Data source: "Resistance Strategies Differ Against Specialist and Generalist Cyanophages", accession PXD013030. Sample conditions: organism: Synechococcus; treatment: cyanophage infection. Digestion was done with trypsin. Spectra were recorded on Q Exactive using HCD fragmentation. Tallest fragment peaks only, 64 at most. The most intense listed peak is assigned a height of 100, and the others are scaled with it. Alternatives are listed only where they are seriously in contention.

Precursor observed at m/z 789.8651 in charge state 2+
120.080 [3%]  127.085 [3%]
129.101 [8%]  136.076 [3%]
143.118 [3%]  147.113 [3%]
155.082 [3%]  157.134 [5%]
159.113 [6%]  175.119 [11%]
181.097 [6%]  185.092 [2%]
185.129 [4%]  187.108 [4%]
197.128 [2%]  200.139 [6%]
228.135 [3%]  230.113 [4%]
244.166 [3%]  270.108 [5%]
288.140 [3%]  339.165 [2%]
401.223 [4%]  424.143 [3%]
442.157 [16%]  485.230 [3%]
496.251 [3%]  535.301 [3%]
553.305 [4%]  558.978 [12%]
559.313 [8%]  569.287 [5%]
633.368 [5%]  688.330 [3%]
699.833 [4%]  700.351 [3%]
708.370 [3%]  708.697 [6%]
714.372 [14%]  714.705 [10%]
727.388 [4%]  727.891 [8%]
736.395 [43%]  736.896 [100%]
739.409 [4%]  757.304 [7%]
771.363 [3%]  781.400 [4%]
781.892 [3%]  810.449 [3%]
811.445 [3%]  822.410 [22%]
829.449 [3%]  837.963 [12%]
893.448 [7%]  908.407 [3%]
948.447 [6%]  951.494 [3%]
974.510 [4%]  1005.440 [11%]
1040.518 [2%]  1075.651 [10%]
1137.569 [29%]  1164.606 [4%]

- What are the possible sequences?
  GPDGDPFAPQTSYAR 0.99

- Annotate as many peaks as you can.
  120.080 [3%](imm(F))  127.085 [3%](a2)
129.101 [8%](?)  136.076 [3%](imm(Y))
143.118 [3%](?)  147.113 [3%](?)
155.082 [3%](b2)  157.134 [5%](?)
159.113 [6%](?)  175.119 [11%](y1)
181.097 [6%](?)  185.092 [2%](?)
185.129 [4%](?)  187.108 [4%](?)
197.128 [2%](?)  200.139 [6%](?)
228.135 [3%](?)  230.113 [4%](?)
244.166 [3%](?)  270.108 [5%](b3)
288.140 [3%](?)  339.165 [2%](?)
401.223 [4%](?)  424.143 [3%](b5-H2O)
442.157 [16%](b5)  485.230 [3%](?)
496.251 [3%](y4)  535.301 [3%](?)
553.305 [4%](?)  558.978 [12%](?)
559.313 [8%](?)  569.287 [5%](y10(2+))
633.368 [5%](?)  688.330 [3%](?)
699.833 [4%](?)  700.351 [3%](?)
708.370 [3%](?)  708.697 [6%](?)
714.372 [14%](?)  714.705 [10%](?)
727.388 [4%](?)  727.891 [8%](?)
736.395 [43%](?)  736.896 [100%](?)
739.409 [4%](?)  757.304 [7%](?)
771.363 [3%](?)  781.400 [4%](?)
781.892 [3%](?)  810.449 [3%](?)
811.445 [3%](?)  822.410 [22%](y7)
829.449 [3%](?)  837.963 [12%](?)
893.448 [7%](y8)  908.407 [3%](?)
948.447 [6%](?)  951.494 [3%](?)
974.510 [4%](?)  1005.440 [11%](?)
1040.518 [2%](y9)  1075.651 [10%](?)
1137.569 [29%](y10)  1164.606 [4%](?)

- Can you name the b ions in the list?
  b2, b3 and b5.

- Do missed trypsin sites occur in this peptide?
  None were missed.

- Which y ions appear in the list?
  y1, y4, y7, y8, y9 and y10.

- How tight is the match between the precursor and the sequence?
  Since the calculated m/z is 789.8628, the error works out to +2.9 ppm.